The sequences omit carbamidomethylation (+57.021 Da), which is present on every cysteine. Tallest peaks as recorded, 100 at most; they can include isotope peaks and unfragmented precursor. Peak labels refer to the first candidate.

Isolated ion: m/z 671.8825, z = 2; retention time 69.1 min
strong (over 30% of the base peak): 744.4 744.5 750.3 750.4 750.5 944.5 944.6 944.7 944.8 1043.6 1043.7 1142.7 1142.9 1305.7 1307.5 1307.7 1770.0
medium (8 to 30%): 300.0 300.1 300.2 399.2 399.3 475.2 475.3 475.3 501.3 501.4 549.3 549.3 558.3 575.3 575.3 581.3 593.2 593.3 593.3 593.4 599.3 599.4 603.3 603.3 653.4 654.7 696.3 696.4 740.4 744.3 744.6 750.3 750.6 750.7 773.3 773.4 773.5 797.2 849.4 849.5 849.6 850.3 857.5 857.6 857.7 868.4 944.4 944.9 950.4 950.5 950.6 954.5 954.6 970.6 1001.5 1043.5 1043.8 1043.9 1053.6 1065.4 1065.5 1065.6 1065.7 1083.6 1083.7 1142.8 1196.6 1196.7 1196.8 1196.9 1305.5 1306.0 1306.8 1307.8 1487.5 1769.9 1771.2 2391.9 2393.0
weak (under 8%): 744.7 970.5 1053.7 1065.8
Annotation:
501.3,y_4
744.5,y_6
857.6,y_7
944.6,y_8
1043.7,y_9
1142.9,y_10
300.1,b_3
399.2,b_4
599.3,b_6
970.6,b_9
1083.6,b_10
1196.7,b_11
581.3,b_6-H2O
696.4,b_7-NH3
1065.6,b_10-H2O
Proposed sequence: AEVVSLNEQIIK (0.90)
Mods: none
Molecular formula: C59H103N15O20
Monoisotopic mass: 1341.7504 Da
Explained intensity: 19%
Residues the ladder does not order: A1-E2, N7-E8

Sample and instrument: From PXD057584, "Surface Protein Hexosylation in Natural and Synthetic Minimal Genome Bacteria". Organisms in this study: Mycoplasmoides genitalium G37 and Mycoplasma mycoides subsp. capri str. GM12. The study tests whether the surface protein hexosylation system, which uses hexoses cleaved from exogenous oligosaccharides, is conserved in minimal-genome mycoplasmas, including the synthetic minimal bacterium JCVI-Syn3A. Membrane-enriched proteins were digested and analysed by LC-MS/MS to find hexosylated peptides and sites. The digesting enzyme was trypsin. Data acquired on LTQ Orbitrap Velos Pro. The fragment scans are low resolution (about ±0.5 m/z).